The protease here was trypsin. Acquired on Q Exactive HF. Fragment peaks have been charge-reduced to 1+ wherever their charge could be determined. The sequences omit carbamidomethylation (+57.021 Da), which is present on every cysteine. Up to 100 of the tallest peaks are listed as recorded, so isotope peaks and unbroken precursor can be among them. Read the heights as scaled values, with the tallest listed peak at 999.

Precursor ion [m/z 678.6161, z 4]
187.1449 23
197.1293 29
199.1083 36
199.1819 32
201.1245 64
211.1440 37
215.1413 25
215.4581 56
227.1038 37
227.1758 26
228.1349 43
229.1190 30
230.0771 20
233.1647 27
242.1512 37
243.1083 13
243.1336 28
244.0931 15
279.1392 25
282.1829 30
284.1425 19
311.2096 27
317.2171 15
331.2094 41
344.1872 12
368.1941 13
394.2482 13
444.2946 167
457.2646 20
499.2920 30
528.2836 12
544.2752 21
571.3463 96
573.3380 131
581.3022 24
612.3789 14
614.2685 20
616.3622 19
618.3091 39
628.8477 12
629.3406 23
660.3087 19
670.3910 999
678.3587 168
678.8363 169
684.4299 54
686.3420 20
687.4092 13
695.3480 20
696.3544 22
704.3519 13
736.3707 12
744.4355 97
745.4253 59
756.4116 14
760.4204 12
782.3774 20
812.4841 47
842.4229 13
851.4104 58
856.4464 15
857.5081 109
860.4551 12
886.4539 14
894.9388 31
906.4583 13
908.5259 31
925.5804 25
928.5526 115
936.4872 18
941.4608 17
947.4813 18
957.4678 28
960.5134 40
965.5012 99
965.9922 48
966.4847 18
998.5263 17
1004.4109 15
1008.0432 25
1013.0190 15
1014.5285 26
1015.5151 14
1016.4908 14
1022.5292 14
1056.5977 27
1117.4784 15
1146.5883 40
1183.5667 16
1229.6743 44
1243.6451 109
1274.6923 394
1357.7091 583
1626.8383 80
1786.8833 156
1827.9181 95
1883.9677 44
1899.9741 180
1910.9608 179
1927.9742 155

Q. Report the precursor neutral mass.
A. Take the m/z, subtract 1.00728, multiply what remains by 4, and you get 2710.435 Da.

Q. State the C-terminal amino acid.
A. It is arginine (R).

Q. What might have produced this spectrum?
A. KVTELLQLCDQLRDDTLPELGVR
How sure: confident, 99%

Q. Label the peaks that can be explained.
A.
* 331.2094 = y3
* 444.2946 = y4
* 573.3380 = y5
* 670.3910 = y6
* 756.4116 = y13++
* 1626.8383 = y14
* 1786.8833 = y15
* 1899.9741 = y16
* 1014.5285 = y17++
* 571.3463 = b5
* 684.4299 = b6
* 812.4841 = b7
* 925.5804 = b8
* 1827.9181 = b15
* 211.1440 = b2-NH3
* 311.2096 = b3-H2O
* 1910.9608 = b16-H2O
* 1013.0190 = b17-NH3++
* 187.1449 = int TL-CO
* 197.1293 = int TL-H2O
* 199.1083 = int PE-CO
* 199.1819 = int LL-CO
* 201.1245 = int VT
* 215.1413 = int TL
* 227.1038 = int PE
* 227.1758 = int LL
* 242.1512 = int LQ
* 243.1336 = int EL
* 244.0931 = int DQ
* 457.2646 = int TELL

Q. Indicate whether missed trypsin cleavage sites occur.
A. Yes: after K1 and R13 (2 in all).

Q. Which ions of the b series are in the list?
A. b5, b6, b7, b8 and b15.

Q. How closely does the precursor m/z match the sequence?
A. Calculated m/z: 678.6154; error: +1.1 ppm.